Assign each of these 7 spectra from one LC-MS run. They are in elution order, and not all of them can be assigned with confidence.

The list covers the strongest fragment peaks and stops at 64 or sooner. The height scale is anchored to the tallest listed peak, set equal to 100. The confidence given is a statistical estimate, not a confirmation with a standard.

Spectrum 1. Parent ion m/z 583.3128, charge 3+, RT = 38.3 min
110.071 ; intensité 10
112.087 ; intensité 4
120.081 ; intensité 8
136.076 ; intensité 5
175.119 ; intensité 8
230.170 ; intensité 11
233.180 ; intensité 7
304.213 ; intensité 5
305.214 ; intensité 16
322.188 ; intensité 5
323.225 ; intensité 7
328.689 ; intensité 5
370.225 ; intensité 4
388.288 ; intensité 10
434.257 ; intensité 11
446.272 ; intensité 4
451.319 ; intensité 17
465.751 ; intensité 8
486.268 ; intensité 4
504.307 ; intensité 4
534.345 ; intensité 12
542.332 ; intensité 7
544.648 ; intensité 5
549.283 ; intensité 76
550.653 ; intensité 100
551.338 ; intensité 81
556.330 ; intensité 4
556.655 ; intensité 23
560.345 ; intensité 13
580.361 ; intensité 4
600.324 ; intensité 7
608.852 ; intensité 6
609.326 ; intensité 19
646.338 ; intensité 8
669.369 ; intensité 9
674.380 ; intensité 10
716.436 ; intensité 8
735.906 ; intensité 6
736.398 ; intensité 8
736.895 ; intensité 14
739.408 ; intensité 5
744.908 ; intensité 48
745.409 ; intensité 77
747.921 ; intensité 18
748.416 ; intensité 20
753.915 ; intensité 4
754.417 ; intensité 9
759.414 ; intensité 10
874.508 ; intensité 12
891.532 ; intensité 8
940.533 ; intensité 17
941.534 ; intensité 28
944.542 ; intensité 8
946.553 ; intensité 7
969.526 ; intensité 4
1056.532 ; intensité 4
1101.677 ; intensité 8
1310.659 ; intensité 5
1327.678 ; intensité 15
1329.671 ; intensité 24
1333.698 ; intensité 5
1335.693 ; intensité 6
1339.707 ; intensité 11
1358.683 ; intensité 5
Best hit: [+304.2071]-EDPISAGS[+79.9663]RK[+304.2071]
ID confidence: moderate, 70%
Other contenders: [+304.2071]-EDPIS[+79.9663]AGSRK[+304.2071], very weak, 25%
Neutral mass: 1746.917 Da
Ions assigned for the first candidate: 112.087 is R-NH3 immonium, 304.213 is y2(2+), 305.214 is cleaved tag, 434.257 is b1, 446.272 is y6-H3PO4(2+), 451.319 is y1, 549.283 is b2, 550.653 is precursor-H3PO4(3+), 551.338 is y8-H3PO4(2+), 600.324 is y8(2+), 608.852 is y9-H3PO4(2+), 646.338 is b3, 759.414 is b4, 891.532 is y6-H3PO4, 1101.677 is y8-H3PO4

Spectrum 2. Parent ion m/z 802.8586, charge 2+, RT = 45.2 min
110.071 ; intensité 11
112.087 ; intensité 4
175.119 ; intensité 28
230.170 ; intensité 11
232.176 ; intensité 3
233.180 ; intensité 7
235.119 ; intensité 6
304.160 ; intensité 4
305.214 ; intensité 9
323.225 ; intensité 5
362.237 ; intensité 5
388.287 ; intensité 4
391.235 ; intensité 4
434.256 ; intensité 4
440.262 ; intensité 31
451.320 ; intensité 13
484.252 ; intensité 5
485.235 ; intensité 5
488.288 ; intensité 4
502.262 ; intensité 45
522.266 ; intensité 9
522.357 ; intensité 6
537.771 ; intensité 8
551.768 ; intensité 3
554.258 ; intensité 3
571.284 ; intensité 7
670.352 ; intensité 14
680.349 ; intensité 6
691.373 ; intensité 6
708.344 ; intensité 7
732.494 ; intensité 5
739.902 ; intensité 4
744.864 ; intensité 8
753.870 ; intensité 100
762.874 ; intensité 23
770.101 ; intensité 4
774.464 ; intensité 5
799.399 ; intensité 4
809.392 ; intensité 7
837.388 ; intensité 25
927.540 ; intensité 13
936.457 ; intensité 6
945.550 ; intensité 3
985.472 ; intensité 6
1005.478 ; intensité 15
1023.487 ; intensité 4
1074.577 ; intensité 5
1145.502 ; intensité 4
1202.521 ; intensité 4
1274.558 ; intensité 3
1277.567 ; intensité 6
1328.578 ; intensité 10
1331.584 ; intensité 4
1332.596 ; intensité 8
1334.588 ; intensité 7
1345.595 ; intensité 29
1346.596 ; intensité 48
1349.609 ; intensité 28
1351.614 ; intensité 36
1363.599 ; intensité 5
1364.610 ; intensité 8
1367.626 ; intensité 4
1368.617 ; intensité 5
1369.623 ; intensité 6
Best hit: [+304.2071]-GC[+57.0215]WEVS[+79.9663]PTER
ID confidence: very strong, 99%
PTMs: a TMTpro tag on the N-terminus, carbamidomethylation on C2 and phosphorylation on S6
Neutral mass: 1603.703 Da
Ions assigned: 112.087 is R-NH3 immonium, 175.119 is y1, 304.160 is y2, 305.214 is cleaved tag, 362.237 is b1, 484.252 is y4-H2O, 485.235 is y4-NH3, 502.262 is y4, 522.266 is b2, 571.284 is y5-H3PO4, 670.352 is y6-H3PO4, 680.349 is a3, 708.344 is b3, 753.870 is precursor-H3PO4(2+), 799.399 is y7-H3PO4, 809.392 is a4, 837.388 is b4, 936.457 is b5, 985.472 is y8-H3PO4, 1005.478 is b6-H3PO4, 1145.502 is y9-H3PO4

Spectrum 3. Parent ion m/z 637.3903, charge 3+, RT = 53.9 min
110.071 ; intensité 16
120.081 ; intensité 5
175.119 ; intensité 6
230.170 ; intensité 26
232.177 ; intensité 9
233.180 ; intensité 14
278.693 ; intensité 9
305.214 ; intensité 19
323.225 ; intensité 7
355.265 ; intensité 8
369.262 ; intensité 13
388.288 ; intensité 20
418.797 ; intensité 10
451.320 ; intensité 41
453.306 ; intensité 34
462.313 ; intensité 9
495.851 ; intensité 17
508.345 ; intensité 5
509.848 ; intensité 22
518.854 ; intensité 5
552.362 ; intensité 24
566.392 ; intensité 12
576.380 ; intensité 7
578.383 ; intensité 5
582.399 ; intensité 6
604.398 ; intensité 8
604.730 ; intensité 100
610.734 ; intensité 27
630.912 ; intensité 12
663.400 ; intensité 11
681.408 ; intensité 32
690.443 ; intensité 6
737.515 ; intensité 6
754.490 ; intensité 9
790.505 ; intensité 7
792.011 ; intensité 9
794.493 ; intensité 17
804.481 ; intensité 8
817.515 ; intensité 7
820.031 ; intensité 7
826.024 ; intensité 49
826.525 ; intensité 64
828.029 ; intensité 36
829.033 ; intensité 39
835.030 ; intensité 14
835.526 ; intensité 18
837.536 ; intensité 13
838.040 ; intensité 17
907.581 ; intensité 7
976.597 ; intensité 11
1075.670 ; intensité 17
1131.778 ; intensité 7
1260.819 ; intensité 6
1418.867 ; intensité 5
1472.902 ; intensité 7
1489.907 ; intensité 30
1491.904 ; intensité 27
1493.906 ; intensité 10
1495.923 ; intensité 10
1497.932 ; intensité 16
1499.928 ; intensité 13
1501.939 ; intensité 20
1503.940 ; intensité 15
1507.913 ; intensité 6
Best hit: [+304.2071]-K[+304.2071]VS[+79.9663]IIETK[+304.2071]
ID confidence: very strong, 99%
PTMs: a TMTpro tag on the N-terminus, a TMTpro tag on K1, phosphorylation on S3 and a TMTpro tag on K8
Neutral mass: 1909.149 Da
Ions assigned: 305.214 is cleaved tag, 369.262 is b1(2+), 418.797 is b2(2+), 451.320 is y1, 453.306 is b3-H3PO4(2+), 509.848 is b4-H3PO4(2+), 552.362 is y2, 566.392 is b5-H3PO4(2+), 604.730 is precursor-H3PO4(3+), 630.912 is b6-H3PO4(2+), 663.400 is y3-H2O, 681.408 is y3, 737.515 is b1, 794.493 is y4, 907.581 is y5, 976.597 is y6-H3PO4, 1075.670 is y7-H3PO4, 1131.778 is b5-H3PO4, 1260.819 is b6-H3PO4

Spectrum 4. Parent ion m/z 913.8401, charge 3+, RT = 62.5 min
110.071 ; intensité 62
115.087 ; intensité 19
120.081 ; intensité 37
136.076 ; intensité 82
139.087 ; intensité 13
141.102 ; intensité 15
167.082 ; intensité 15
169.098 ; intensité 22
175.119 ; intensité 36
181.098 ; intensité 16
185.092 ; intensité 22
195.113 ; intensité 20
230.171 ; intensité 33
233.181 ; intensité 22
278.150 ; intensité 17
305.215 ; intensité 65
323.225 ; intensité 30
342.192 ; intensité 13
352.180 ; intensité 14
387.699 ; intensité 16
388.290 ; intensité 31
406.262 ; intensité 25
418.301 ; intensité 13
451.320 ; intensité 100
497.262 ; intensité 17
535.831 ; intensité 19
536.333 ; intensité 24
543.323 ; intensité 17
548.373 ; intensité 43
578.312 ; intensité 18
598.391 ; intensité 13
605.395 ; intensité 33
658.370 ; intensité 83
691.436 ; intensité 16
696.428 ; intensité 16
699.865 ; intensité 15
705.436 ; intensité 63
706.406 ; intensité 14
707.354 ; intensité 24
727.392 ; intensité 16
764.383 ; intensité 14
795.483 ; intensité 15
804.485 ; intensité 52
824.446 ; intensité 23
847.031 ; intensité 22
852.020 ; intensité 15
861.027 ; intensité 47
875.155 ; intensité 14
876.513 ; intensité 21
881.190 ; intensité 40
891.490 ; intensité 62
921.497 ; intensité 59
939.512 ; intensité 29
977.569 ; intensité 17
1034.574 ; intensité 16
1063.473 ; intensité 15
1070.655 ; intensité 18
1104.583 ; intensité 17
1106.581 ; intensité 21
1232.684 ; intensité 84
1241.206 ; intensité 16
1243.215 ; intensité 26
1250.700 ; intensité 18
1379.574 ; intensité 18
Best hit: [+304.2071]-TQATGLTK[+304.2071]PTLPPS[+79.9663]PLMAAR
ID confidence: very strong, 99%
PTMs: a TMTpro tag on the N-terminus, a TMTpro tag on K8 and phosphorylation on S14
Neutral mass: 2738.498 Da
Ions assigned: 175.119 is y1, 305.215 is cleaved tag, 406.262 is b1, 658.370 is y6, 696.428 is b8-H2O(2+), 705.436 is b8(2+), 706.406 is b4, 727.392 is y7-H3PO4, 795.483 is b10-H2O(2+), 804.485 is b10(2+), 824.446 is y8-H3PO4, 852.020 is b11-H2O(2+), 861.027 is b11(2+), 876.513 is b6, 881.190 is precursor-H3PO4(3+), 921.497 is y9-H3PO4, 1034.574 is y10-H3PO4, 1232.684 is y12-H3PO4

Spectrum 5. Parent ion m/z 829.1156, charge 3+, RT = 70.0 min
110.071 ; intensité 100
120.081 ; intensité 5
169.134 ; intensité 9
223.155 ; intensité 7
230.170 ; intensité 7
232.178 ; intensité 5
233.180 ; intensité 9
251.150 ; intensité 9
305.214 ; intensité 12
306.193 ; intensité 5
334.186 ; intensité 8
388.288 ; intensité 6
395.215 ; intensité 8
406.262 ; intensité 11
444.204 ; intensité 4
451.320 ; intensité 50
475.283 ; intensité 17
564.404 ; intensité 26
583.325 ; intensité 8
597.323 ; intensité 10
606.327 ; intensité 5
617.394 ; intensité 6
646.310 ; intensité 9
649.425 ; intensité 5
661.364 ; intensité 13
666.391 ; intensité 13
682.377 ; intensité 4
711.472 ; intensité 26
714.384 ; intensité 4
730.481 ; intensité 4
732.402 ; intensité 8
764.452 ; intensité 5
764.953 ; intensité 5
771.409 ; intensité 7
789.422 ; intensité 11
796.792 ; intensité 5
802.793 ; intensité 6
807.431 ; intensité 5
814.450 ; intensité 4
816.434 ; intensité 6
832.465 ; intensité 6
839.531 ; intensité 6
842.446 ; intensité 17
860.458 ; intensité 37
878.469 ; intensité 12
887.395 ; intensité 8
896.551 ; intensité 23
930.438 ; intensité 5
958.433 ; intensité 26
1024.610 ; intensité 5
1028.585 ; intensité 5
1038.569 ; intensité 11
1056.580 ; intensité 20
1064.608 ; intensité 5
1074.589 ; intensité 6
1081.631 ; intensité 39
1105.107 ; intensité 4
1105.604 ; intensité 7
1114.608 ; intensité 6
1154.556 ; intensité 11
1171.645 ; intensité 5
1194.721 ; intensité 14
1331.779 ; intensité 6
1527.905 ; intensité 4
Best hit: [+304.2071]-TS[+79.9663]WAGAPVHLGQGQFLK[+304.2071]
ID confidence: strong, 95%
PTMs: a TMTpro tag on the N-terminus, phosphorylation on S2 and a TMTpro tag on K17
Neutral mass: 2484.325 Da
Ions assigned: 110.071 is H immonium, 120.081 is F immonium, 223.155 is int(HL-CO), 251.150 is int(HL), 305.214 is cleaved tag, 334.186 is int(PVH), 406.262 is b1, 451.320 is y1, 475.283 is b2-H3PO4, 564.404 is y2, 597.323 is b9-H3PO4(2+), 646.310 is b9(2+), 661.364 is b3-H3PO4, 666.391 is y9(2+), 682.377 is b11-H3PO4(2+), 711.472 is y3, 732.402 is b4-H3PO4, 764.452 is y11(2+), 764.953 is y11(2+) M+1, 789.422 is b5-H3PO4, 839.531 is y4, 860.458 is b6-H3PO4, 887.395 is b5, 896.551 is y5, 930.438 is a6, 958.433 is b6, 1024.610 is y6, 1056.580 is b8-H3PO4, 1064.608 is y7-NH3, 1081.631 is y7, 1154.556 is b8, 1194.721 is y8, 1331.779 is y9, 1527.905 is y11

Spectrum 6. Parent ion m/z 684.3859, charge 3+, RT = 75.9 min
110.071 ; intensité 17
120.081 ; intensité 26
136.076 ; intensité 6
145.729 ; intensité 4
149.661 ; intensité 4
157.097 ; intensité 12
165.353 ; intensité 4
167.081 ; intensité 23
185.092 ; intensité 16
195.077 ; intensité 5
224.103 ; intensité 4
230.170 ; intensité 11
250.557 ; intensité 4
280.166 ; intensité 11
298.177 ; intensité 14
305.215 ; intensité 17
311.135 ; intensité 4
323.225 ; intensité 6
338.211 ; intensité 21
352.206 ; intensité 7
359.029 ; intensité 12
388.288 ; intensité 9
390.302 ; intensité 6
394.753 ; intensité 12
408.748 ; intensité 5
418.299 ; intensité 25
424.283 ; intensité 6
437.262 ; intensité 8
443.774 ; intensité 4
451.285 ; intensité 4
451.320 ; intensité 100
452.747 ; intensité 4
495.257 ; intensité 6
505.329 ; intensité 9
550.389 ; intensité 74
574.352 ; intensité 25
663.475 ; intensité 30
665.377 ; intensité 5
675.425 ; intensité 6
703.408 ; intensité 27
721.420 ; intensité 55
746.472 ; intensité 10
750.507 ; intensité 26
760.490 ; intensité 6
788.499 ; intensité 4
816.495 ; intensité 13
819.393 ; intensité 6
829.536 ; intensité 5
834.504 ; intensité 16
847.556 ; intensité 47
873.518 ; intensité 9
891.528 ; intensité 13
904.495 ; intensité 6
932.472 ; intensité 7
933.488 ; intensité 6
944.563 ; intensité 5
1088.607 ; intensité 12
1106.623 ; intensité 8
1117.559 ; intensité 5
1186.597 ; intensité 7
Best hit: [+304.2071]-LSS[+79.9663]FIGAGSPSLVK[+304.2071]
ID confidence: strong, 95%
PTMs: a TMTpro tag on the N-terminus, phosphorylation on S3 and a TMTpro tag on K14
Neutral mass: 2050.136 Da
Ions assigned: 120.081 is F immonium, 157.097 is int(SP-CO), 167.081 is int(SP-H2O), 185.092 is int(SP), 280.166 is int(PSL-H2O), 298.177 is int(PSL), 305.215 is cleaved tag, 390.302 is a1, 418.299 is b1, 424.283 is y5(2+), 451.320 is y1, 505.329 is b2, 550.389 is y2, 574.352 is b3-H3PO4, 663.475 is y3, 721.420 is b4-H3PO4, 750.507 is y4, 819.393 is b4, 829.536 is y5-H2O, 834.504 is b5-H3PO4, 847.556 is y5, 891.528 is b6-H3PO4, 932.472 is b5, 1106.623 is b9-H3PO4, 1117.559 is b8, 1186.597 is b9-H2O

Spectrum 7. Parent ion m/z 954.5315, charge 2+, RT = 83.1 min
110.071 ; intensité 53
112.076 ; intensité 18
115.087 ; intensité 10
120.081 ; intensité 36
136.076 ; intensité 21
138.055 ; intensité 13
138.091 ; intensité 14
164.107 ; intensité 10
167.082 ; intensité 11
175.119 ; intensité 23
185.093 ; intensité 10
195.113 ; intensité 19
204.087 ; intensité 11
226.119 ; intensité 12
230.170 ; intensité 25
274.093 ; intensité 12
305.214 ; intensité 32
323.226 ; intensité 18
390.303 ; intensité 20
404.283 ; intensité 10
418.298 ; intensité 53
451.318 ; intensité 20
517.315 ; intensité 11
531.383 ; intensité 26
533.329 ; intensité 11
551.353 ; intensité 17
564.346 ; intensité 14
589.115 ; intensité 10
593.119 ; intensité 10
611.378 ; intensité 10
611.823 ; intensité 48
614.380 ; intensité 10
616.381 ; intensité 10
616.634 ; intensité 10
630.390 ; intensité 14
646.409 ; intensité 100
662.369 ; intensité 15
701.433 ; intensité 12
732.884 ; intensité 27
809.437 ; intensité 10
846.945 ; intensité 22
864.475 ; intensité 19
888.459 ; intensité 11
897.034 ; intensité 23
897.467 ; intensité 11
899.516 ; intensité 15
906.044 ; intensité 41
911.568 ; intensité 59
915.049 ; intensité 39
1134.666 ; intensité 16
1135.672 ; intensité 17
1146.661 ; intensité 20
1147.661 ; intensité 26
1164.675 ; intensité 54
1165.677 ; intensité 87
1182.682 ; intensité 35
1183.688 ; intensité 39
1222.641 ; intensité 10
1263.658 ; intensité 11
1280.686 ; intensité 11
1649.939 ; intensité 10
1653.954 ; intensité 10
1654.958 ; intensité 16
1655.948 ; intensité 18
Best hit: [+304.2071]-LLDPSS[+79.9663]PLALALSAR
ID confidence: moderate, 70%
Other contenders: [+304.2071]-LLDPS[+79.9663]SPLALALSAR, very weak, 25%
Neutral mass: 1907.048 Da
Ions assigned for the first candidate: 175.119 is y1, 305.214 is cleaved tag, 390.303 is a1, 418.298 is b1, 517.315 is y5, 531.383 is b2, 630.390 is y6, 646.409 is b3, 701.433 is y7, 899.516 is b6-H3PO4, 911.568 is y9, 1164.675 is y12-H3PO4

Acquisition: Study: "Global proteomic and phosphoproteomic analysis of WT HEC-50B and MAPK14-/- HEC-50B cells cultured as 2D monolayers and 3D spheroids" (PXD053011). The sample is from Homo sapiens. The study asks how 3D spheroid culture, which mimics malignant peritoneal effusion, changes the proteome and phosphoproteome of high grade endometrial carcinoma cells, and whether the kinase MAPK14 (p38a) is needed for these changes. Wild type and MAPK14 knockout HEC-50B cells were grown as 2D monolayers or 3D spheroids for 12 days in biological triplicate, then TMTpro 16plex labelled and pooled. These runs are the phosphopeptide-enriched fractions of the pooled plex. Protein cleavage by trypsin. Note that the data were acquired on Orbitrap Exploris 480 with HCD fragmentation.